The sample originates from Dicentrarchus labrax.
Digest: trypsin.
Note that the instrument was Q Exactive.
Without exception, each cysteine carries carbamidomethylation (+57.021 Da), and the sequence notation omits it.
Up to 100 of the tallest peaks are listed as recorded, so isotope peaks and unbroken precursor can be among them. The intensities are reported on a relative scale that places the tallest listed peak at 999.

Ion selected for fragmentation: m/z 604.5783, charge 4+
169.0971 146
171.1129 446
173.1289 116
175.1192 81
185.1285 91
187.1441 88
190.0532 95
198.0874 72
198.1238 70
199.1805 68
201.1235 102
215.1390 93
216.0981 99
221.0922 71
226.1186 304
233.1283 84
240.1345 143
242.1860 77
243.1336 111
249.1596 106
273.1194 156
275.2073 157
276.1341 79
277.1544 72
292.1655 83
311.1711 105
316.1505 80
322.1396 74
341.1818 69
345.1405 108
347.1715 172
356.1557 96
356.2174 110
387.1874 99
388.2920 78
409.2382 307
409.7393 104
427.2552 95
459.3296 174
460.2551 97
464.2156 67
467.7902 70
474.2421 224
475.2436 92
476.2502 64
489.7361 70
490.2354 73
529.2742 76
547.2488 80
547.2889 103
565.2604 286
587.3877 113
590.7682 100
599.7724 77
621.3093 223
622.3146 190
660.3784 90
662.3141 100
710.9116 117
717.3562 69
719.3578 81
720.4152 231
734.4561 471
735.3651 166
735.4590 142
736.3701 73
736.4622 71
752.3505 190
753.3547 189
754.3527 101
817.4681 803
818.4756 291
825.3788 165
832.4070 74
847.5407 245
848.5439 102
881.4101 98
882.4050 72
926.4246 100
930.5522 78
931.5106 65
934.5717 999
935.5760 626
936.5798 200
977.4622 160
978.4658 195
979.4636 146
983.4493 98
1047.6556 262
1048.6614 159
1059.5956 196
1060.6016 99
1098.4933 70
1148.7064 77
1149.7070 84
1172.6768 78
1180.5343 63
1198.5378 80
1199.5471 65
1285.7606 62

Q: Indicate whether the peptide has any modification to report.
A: No, nothing to report.

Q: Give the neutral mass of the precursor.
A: In daltons, 2414.284, from (m/z − 1.00728) × 4.

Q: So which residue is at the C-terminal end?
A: Residue: lysine (K).

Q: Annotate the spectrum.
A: 171.1129 b2; 273.1194 int(TGN); 275.2073 y2; 311.1711 b4-H2O; 322.1396 int(TGY); 341.1818 int(KDP); 347.1715 int(FQA); 388.2920 y3; 459.3296 y4; 460.2551 int(LFQA); 464.2156 int(GYKD); 467.7902 y8(2+); 476.2502 int(SLFQ); 489.7361 b9-NH3(2+); 490.2354 b9-NH3(2+) 13C; 587.3877 y5; 710.9116 y13(2+); 717.3562 b7-H2O; 734.4561 y6; 735.3651 b7; 735.4590 y6 13C; 736.3701 b7 13C; 736.4622 y6 13C2; 847.5407 y7; 848.5439 y7 13C; 934.5717 y8; 935.5760 y8 13C; 936.5798 y8 13C2; 978.4658 b9-NH3; 979.4636 b9-NH3 13C; 1047.6556 y9; 1048.6614 y9 13C; 1148.7064 y10; 1149.7070 y10 13C

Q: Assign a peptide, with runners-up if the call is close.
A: AVTGYKDPYTGNTISLFQALKK
Posterior probability: 99%

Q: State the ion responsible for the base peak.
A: m/z 934.5717 = y8; the last 8 residues (SLFQALKK), charge 1+.

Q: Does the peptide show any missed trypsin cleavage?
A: 2, located after K6 and K21.